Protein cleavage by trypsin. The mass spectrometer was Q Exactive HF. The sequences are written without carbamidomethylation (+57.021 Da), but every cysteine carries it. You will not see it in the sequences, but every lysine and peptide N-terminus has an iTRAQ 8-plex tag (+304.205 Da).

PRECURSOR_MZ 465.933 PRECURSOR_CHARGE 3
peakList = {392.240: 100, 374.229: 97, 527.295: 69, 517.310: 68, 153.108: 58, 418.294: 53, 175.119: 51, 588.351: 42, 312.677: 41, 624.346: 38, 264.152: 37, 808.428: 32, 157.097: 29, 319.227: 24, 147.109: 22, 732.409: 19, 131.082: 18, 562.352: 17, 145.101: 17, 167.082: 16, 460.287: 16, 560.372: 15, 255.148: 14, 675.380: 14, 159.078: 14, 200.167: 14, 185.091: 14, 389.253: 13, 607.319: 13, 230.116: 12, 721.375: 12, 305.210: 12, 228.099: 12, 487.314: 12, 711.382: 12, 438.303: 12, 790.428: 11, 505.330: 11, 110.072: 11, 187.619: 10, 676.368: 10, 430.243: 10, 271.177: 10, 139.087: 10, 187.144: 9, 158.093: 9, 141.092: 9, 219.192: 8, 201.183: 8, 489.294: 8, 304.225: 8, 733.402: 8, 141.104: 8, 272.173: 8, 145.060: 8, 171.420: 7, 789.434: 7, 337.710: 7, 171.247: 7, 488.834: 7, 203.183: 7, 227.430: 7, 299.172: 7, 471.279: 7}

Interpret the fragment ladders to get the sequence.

Neutral mass 1394.777 Da (precursor m/z 465.933, 3+).

y series (read from the C-terminus; start 19.018, water plus a proton):
y1 175.119: +156.101 = R
y2 272.173: +97.054 = P
y4 430.243: +158.070 = a gap that fits A + S, or G + T (order open)
y5 527.295: +97.052 = P
y6 624.346: +97.051 = P
y7 711.382: +87.036 = S
y8 808.428: +97.046 = P
How far from the last y ion to MH+? 587.36 = a gap that fits P + W, after taking off the terminal +304.21 (order open)

Stepping through the b ions from the N-terminus, beginning from a proton (1.007):
b1 392.240: +391.233 = S with the terminal +304.21
b2 489.294: +97.054 = P

Across the two ladders, b 489.294 to the complement of y 808.428: 99.07 = V

Partial sequence: SPVPSPP[158.070 Da]PR.

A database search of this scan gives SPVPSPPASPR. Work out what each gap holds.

Gap 158.070 -> AS (158.069)
Calculated mass 1394.782 Da; observed 1394.777 Da.

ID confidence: 0.99
Explained peaks: y1 (175.119); y2 (272.173); y4 (430.243); y5 (527.295); y5^2 (264.152); y6 (624.346); y6^2 (312.677); y7 (711.382); y8 (808.428); b1 (392.240); b2 (489.294); y1-NH3 (158.093); y2-NH3 (255.148); y6-NH3 (607.319); y8-H2O (790.428); b2-H2O (471.279); a3 (560.372)
Probably co-isolated: LSGTGSAGATIR, charge 3, m/z 465.60; its peaks: y3 (389.253); y4 (460.287); b2 (505.330); y5 (517.310); b3 (562.352); y6 (588.351); y7 (675.380)